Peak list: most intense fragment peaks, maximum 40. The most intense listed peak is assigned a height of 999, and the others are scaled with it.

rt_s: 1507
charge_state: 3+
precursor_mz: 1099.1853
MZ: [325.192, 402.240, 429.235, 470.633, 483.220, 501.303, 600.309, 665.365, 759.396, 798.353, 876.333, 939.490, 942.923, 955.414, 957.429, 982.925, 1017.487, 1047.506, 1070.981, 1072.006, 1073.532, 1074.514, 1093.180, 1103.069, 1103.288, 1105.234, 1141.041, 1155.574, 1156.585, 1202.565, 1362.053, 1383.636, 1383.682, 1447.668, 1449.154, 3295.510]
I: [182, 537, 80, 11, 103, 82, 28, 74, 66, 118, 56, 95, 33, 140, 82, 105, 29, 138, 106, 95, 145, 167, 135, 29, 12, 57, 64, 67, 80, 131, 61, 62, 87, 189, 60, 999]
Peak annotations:
402.240 → y4
501.303 → y5
759.396 → y7
939.490 → b11
1047.506 → b22^2
1070.981 → y20^2
1073.532 → y10
1093.180 → precursor-H2O^3
1155.574 → b13
1156.585 → b13 iso1
1202.565 → y11
1383.682 → b15
1447.668 → b29^2
Rank 1: GAATKPDVAGASEPMPQDAAVEEGEQEEVPSAK (0.90)
Modified residues: none; Precursor error: +4.3 ppm; Backbone bonds with an ion: 8 of 32; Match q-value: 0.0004; From protein: Lon N-terminal domain-containing protein (CHLRE_09g397300v5, A0A2K3DD31); Protein positions: 649-681; Protein's organism: Chlamydomonas reinhardtii; Residues the ladder does not order: G1-A11, S12-E13, P14-M15, P16-E22, G24-Q26, P30-K33

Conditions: The sample was obtained from Chlamydomonas reinhardtii. Sample details: material: purified mitochondria; extract: immunoprecipitation eluate. Proteolysis was carried out with trypsin. The instrument in this experiment was Q Exactive.